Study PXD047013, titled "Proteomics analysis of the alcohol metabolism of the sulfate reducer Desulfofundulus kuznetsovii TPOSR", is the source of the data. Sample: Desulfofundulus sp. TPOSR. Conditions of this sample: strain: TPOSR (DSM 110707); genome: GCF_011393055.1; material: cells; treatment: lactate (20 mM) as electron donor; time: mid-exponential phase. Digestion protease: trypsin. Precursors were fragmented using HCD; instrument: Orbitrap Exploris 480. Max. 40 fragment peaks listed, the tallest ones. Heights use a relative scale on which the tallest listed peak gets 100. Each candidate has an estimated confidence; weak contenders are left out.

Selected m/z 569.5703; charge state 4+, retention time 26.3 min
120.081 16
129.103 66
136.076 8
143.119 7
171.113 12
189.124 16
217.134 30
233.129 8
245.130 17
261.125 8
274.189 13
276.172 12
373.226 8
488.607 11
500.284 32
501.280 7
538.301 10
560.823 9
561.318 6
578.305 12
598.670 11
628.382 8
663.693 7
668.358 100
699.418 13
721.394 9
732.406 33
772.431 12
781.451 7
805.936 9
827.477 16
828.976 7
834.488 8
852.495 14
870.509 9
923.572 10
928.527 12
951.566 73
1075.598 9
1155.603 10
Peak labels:
  1155.603 y10
  578.305 y10²⁺
  772.431 y13²⁺ +LFK
  828.976 y14²⁺ +I
  598.670 y15³⁺ +H
  721.394 y19³⁺
  171.113 b2 +LG
  732.406 b7
  129.103 y1-H2O
  827.477 b8-H2O
  143.119 a2
  373.226 internal FKP
  120.081 F immonium
Sequence: LGVPDHILFKPGPLTEEERK
Estimated confidence: high
Other possibilities: nothing close
Formula: C104H167N27O30; Theoretical neutral mass: 2274.2372 Da; Measured neutral mass: 2274.252 Da